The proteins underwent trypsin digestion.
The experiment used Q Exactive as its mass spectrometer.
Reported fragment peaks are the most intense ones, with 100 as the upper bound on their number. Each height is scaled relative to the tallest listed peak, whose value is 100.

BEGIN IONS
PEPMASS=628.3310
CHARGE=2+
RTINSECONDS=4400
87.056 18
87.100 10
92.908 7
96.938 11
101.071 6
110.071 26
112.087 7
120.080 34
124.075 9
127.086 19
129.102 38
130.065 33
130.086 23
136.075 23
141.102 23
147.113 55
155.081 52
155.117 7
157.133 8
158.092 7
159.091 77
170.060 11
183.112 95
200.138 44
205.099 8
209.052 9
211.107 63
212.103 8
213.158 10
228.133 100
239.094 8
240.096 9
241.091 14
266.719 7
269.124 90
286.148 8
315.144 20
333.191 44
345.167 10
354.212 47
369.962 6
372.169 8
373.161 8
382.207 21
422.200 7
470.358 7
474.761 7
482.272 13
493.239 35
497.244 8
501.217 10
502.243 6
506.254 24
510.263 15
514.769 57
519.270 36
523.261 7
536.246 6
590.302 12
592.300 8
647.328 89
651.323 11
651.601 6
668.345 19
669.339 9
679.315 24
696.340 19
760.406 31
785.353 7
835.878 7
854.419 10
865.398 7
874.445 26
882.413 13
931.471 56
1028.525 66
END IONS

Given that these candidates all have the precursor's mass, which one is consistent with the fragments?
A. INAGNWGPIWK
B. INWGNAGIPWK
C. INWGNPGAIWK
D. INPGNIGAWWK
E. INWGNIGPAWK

Option D. b and y ions matched in the spectrum: 5 for A, 5 for B, 5 for C, 12 for D and 5 for E.

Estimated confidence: almost certain, 99%
What each peak is: 87.056: Imm-N, 127.086: int. PG-CO, 129.102: y1-H2O, 130.086: y1-NH3, 147.113: y1, 155.081: int. PG, 159.091: Imm-W, 200.138: a2, 211.107: b2-NH3, 212.103: int. NP, 228.133: b2, 269.124: int. NPG, 315.144: int. GAW, 333.191: y2, 354.212: a4, 382.207: b4, 502.243: y3-NH3, 506.254: y9-NH3^2+, 510.263: int. PGNIGA, 514.769: y9^2+, 519.270: y3, 590.302: y4, 592.300: b6-NH3, 647.328: y5, 760.406: y6, 874.445: y7, 931.471: y8, 1028.525: y9